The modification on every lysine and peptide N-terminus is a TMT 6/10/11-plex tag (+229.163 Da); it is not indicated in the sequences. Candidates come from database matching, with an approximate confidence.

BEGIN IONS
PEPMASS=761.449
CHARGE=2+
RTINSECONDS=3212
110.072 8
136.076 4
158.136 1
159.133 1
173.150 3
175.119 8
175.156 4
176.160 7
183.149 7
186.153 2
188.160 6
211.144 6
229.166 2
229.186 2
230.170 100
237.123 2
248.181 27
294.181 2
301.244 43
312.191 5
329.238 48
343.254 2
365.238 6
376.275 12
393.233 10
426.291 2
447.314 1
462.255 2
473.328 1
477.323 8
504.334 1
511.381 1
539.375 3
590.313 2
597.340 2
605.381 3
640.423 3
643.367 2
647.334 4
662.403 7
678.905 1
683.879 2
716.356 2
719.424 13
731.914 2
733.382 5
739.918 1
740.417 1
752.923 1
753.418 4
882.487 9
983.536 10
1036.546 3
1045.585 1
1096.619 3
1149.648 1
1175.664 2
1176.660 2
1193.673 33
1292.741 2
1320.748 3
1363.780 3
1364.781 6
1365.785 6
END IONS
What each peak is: 136.076 (imm Y), 183.149 (internal-PL-CO), 211.144 (internal-PL), 230.170 (whole tag), 294.181 (internal-PLT-H2O), 301.244 (a1), 312.191 (internal-PLT), 329.238 (b1), 376.275 (y1), 426.291 (b2), 477.323 (y2), 511.381 (a3), 539.375 (b3), 597.340 (y9++), 605.381 (y3), 640.423 (b4), 662.403 (y4), 719.424 (y5), 882.487 (y6), 983.536 (y7), 1045.585 (b8), 1096.619 (y8), 1175.664 (y9-H2O), 1176.660 (y9-H2O isotope), 1193.673 (y9)
Putative peptide: VPLTYGGQTK [very high, 99%]
Modifications: only the fixed ones
Bonds covered: 9 of 9
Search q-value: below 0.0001
Measured neutral mass: 1520.883 Da

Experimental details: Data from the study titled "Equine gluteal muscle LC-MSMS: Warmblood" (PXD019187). Taxon: Equus caballus. The sample: strain: Warmblood; material: gluteus medius muscle; mixed groups: myofibrillar myopathy and control horses in one TMT10 set; extract: RIPA buffer protein extract, tryptic peptides. The peptides come from proteins digested with trypsin. Source instrument: Q Exactive HF.